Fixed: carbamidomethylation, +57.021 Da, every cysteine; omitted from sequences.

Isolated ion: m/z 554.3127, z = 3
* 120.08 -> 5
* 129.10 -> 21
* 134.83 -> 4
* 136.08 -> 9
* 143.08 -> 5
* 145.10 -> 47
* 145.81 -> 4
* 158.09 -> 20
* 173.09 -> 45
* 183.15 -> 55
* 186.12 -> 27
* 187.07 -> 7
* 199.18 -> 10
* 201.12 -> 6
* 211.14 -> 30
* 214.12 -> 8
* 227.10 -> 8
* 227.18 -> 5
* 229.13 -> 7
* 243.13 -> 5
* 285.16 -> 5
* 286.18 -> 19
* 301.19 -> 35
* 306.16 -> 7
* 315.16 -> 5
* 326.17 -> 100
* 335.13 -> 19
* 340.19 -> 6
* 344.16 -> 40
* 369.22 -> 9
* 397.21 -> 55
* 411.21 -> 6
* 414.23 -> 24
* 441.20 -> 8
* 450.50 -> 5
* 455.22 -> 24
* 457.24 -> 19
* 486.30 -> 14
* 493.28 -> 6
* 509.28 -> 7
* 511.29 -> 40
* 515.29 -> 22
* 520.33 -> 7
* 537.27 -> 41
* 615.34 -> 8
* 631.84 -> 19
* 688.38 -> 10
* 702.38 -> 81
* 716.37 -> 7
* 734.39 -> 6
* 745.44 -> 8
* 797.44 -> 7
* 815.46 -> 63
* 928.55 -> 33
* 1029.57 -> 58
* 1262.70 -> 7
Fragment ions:
y1-H2O 129.10
immonium Y 136.08
a2 145.10
b2 173.09
y2-H2O 186.12
internal LGN 285.16
b3 286.18
y3 301.19
internal GNY 335.13
y5 486.30
y6 615.34
y12(2+) 631.84
y13(2+) 688.38
y7 702.38
y8 815.46
y9 928.55
b10-NH3 1029.57
What it could be:
  TALLGNYLLSEGKPGK - firm, 99%
Modifications: none | Monoisotopic mass: 1659.9196 Da | Bond coverage: 9 of 15 | Protein: Ester hydrolase C11orf54-like isoform X1 (LOC113504554, A0A7E5WPR1) | Protein positions: 192-207 | Precursor neutral mass: 1659.916 Da

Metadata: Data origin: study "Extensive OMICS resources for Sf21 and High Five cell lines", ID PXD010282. The study's record names Spodoptera frugiperda and Trichoplusia ni. Conditions of this sample: strain: High Five; material: cells; extract: tryptic peptides, high pH reversed-phase prefractionated; method: MaxQuant Andromeda peak list, HCD FTMS. Cleavage enzyme: trypsin. Where isotope peaks gave a fragment's charge, it was converted to its singly charged m/z.